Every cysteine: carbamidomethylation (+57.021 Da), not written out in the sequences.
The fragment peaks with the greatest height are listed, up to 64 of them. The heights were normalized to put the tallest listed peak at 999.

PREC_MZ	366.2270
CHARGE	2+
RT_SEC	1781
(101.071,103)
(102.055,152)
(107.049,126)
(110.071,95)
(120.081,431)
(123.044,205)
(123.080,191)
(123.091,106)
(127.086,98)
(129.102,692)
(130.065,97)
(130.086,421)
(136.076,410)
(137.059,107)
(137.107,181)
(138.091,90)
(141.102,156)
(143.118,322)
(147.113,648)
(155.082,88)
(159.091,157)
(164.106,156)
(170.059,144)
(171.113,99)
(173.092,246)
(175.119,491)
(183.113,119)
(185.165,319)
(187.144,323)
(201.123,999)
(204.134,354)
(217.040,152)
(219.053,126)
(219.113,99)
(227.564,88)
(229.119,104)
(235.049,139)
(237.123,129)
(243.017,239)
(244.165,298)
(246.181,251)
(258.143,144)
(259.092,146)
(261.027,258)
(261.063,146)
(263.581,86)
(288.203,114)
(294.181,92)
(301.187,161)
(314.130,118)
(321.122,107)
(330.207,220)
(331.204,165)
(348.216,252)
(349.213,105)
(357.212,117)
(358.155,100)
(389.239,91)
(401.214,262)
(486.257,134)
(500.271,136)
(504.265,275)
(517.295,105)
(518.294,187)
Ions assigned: y1-H2O at 129.102, y1-NH3 at 130.086, y1 at 147.113, a2 at 185.165, precursor-NH3++ at 357.212, y5 at 518.294
Likeliest peptide: LVAVNSK as its M+1 isotope
How sure: 0.30
Could also be: n/a

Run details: The study covers Mycobacterium tuberculosis and Homo sapiens. The protease used was trypsin. The measurements used Q Exactive as the mass spectrometer and HCD for fragmentation.